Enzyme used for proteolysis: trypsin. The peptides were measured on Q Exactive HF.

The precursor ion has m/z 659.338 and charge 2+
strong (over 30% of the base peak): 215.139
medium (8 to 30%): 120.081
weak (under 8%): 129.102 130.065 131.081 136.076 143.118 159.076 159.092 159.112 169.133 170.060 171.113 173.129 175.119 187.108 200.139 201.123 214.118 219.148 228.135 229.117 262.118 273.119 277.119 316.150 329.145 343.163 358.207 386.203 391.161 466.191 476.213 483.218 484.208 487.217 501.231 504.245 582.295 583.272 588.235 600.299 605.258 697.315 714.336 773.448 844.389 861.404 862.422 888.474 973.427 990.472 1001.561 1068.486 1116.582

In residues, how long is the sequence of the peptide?
It contains 12 residues.

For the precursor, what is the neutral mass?
The calculation (m/z − 1.00728) × 2 returns 1316.661 Da.

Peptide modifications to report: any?
No, none.

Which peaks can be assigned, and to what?
215.139 y2 +PV, 159.076 b2 +SA, 273.119 b3 +N, 386.203 b4 +I, 501.231 b5 +D, 600.299 b6 +V, 714.336 b7 +N, 861.404 b8 +F, 483.218 b5-H2O, 484.208 b5-NH3, 582.295 b6-H2O, 583.272 b6-NH3, 697.315 b7-NH3, 844.389 b8-NH3, 973.427 b9-NH3, 131.081 a2, 358.207 a4, 200.139 internal-NI-CO, 214.118 internal-VN, 228.135 internal-NI, 229.117 internal-ID, 262.118 internal-NF, 277.119 internal-FE, 329.145 internal-DVN, 343.163 internal-NID, 391.161 internal-NFE, 476.213 internal-DVNF, 504.245 internal-NFEI, 120.081 imm(F)

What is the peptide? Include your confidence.
SANIDVNFEIPV, probability 99%
Probably co-isolated: SLDLDSIIDAVR [z=2] - 175.119 y1, 201.123 b2, 316.150 b3, 773.448 y7, 888.474 y8, 1001.561 y9, 1116.582 y10